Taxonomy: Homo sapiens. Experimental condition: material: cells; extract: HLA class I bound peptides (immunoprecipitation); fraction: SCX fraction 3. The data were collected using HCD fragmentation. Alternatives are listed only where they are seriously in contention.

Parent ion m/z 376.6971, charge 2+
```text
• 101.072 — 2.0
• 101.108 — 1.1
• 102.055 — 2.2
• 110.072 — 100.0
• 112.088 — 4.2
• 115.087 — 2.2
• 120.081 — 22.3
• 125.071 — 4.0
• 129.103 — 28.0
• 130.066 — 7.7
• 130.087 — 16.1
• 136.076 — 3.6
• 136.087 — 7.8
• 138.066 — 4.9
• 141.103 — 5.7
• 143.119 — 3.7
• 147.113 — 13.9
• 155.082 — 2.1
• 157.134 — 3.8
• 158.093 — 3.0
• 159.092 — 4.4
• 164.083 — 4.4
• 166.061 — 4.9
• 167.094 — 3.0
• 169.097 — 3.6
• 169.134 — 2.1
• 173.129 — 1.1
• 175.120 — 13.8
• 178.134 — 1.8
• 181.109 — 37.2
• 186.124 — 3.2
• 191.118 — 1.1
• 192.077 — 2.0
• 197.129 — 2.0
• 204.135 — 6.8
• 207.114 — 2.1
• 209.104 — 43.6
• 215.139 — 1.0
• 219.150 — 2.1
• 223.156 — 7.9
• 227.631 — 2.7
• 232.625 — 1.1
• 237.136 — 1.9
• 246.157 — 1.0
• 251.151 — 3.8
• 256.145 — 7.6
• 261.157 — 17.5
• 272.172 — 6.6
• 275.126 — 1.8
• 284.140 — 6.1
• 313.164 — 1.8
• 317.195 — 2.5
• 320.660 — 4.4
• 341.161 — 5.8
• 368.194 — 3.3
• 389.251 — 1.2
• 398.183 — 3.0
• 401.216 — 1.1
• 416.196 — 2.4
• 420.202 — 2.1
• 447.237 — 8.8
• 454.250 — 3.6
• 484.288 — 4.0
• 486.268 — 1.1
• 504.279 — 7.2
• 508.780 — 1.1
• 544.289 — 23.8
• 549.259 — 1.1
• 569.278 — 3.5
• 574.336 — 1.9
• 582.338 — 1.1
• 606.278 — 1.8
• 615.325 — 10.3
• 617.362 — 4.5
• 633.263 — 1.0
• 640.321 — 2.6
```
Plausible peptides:
  HAPWGGK [confident]
Molecular formula: C35H49N11O8
Explained intensity: 65%
Protein: Suppressor of cytokine signaling 5 (SOCS5, O75159)
Neutral mass: 751.380 Da
Fragment matches: [(110.072, "immonium H"), (209.104, "b2"), (181.109, "a2"), (129.103, "y1-H2O"), (544.289, "y5"), (261.157, "y3"), (130.087, "y1-NH3"), (147.113, "y1"), (615.325, "y6"), (447.237, "y4"), (256.145, "internal PW-CO"), (204.135, "y2"), (284.140, "internal PW"), (341.161, "internal PWG"), (141.103, "internal AP-CO"), (159.092, "immonium W"), (169.097, "internal AP"), (186.124, "y2-H2O"), (398.183, "internal PWGG"), (606.278, "b6"), (549.259, "b5"), (101.108, "immonium K")]